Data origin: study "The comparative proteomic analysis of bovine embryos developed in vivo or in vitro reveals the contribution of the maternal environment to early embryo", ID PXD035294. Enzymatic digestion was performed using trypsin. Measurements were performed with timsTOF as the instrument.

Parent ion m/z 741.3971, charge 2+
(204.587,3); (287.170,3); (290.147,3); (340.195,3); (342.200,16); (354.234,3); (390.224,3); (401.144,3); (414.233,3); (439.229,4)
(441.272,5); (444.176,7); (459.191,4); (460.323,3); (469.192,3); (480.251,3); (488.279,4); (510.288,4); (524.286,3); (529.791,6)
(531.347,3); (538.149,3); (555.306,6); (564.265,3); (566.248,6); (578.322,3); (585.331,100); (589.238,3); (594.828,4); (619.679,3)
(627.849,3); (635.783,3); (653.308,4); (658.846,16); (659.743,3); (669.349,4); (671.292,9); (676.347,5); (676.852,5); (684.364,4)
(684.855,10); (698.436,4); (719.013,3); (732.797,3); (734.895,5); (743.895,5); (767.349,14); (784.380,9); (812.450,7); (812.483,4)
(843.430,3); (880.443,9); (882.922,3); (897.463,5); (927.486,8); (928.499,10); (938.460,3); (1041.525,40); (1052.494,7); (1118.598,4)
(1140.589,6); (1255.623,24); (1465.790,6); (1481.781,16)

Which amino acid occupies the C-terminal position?
R, arginine.

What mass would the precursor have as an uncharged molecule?
The expression (m/z − 1.00728) × 2 evaluates to 1480.780 Da.

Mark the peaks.
290.147 y2+
488.279 y4+
585.331 y5+
812.450 y7+
927.486 y8+
1041.525 y9+
1140.589 y10+
1255.623 y11+
684.855 y12++
342.200 b3+
441.272 b4+
555.306 b5+
784.380 b7+
897.463 b8+
676.347 y12-NH3++
653.308 b6-NH3+
767.349 b7-NH3+
880.443 b8-NH3+
1481.781 precursor+
676.852 y12-NH3++ isotope

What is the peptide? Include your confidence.
ILDVNDNIPVVDR - firm, 99%

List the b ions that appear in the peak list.
b3, b4, b5, b7 and b8.

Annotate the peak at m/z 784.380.
At m/z 784.380: b7+, corresponding to the first 7 residues (ILDVNDN), charge 1+.

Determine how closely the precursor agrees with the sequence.
The error is -6.0 ppm relative to the theoretical m/z of 741.4016.

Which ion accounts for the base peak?
Peak m/z 585.331 -> y5+: the last 5 residues (PVVDR), charge 1+.